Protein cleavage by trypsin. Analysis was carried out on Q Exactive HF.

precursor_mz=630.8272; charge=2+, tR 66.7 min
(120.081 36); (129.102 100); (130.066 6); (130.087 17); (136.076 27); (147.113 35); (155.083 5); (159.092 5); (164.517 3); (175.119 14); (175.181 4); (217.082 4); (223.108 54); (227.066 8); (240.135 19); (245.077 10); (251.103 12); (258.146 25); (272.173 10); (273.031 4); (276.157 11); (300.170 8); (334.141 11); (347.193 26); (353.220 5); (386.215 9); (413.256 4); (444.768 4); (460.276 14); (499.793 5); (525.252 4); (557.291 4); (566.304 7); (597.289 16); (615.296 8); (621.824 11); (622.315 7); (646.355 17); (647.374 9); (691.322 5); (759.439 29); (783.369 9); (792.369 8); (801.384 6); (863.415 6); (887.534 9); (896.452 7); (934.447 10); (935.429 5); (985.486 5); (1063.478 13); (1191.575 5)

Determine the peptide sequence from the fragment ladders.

The precursor's neutral mass is 1259.640 Da, given m/z 630.8272 and charge 2+.

From the C-terminus, the y series, with water plus one proton (19.018) as its origin:
y1 147.113: +128.095 = K
y2 276.157: +129.044 = E
y3 347.193: +71.036 = A
y4 460.276: +113.083 = L/I
y5 646.355: +186.079 = W
y6 759.439: +113.084 = L/I
y7 887.534: +128.095 = K
From the end of the y ladder to the whole peptide (MH+): 373.11 = residues not identified by this step

The b series is read from the N-terminus and starts from a proton (1.007):
b2 245.077: +244.070 = possibly D + E, or M(+15.99) + P (order not shown)
b ion 615.296: +370.219 = residues not identified by this step
b ion 801.384: +186.088 = W
b ion 985.486: +184.102 = possibly A + L/I, or P + S (order not shown)
Interval from the last b ion to the full peptide (MH+ less H2O): 257.15 = possibly E + K, or R + T (order not shown)

From b 245.077, y 887.534 and the neutral mass: 129.04 = E

These steps get as far as {244.070}EKLWLAEK, leaving the gaps open. Mass does not tell L from I, so L stands for either.

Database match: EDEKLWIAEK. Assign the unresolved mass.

244.070 = ED (calculated 244.070)
Total: 1259.640 Da calculated, 1259.640 Da from the precursor.

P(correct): 0.99
Annotated peaks: 147.113 [y1]; 276.157 [y2]; 347.193 [y3]; 460.276 [y4]; 646.355 [y5]; 759.439 [y6]; 887.534 [y7]; 566.304 [y9 2+]; 245.077 [b2]; 615.296 [b5]; 801.384 [b6]; 985.486 [b8]; 129.102 [y1-H2O]; 130.087 [y1-NH3]; 258.146 [y2-H2O]; 499.793 [y8-H2O 2+]; 227.066 [b2-H2O]; 597.289 [b5-H2O]; 783.369 [b6-H2O]; 896.452 [b7-H2O]; 217.082 [a2]; 621.824 [precursor-H2O 2+]; 622.315 [precursor-NH3 2+]; 272.173 [internal LW-CO]; 300.170 [internal LW]; 413.256 [internal LWI]; 159.092 [imm W]